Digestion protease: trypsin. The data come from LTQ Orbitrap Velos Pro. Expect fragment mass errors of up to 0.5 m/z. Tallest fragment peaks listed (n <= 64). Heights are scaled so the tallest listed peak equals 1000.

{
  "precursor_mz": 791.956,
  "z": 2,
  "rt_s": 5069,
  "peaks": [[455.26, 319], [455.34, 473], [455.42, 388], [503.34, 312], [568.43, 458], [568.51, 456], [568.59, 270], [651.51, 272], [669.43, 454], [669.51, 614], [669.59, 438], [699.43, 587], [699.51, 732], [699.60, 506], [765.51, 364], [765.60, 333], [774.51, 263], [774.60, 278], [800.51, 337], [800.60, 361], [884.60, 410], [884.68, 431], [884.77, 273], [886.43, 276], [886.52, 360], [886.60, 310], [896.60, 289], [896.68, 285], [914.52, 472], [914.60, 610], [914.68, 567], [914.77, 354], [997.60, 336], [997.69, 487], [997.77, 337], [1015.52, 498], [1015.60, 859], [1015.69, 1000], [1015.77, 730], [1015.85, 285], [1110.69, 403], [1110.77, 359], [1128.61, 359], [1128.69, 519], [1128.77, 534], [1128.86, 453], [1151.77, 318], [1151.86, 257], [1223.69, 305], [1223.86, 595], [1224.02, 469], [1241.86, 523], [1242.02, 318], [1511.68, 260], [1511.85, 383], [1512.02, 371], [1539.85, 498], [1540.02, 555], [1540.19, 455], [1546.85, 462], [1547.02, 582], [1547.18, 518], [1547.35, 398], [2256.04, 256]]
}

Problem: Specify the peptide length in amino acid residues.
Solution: The peptide is 15 residues long.

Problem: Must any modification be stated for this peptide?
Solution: Nope.

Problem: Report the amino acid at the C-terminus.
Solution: Lysine, symbol K.

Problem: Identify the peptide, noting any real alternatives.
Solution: DLIILTNTPVAGVEK, probability 0.99

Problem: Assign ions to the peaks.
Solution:
| m/z | ion |
|---|---|
| 1015.69 | y10 |
| 699.51 | y7 |
| 669.51 | b6 |
| 914.60 | y9 |
| 1128.77 | y11 |
| 1241.86 | y12 |
| 455.34 | b4 |
| 568.43 | b5 |
| 884.68 | b8 |
| 765.51 | b7-H2O |
| 800.60 | y8 |
| 1151.77 | b11 |
| 503.34 | y5 |
| 896.60 | y9-H2O |
| 651.51 | b6-H2O |

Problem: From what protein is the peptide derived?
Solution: Metallo-beta-lactamase superfamily protein (TS59_0332, A0AAE2EJF7, Mycoplasma mycoides), residues 320 to 334.

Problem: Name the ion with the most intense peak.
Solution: The ion at m/z 1015.69 is y10, corresponding to the last 10 residues (TNTPVAGVEK), charge 1+.

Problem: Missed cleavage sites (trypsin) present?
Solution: It has none.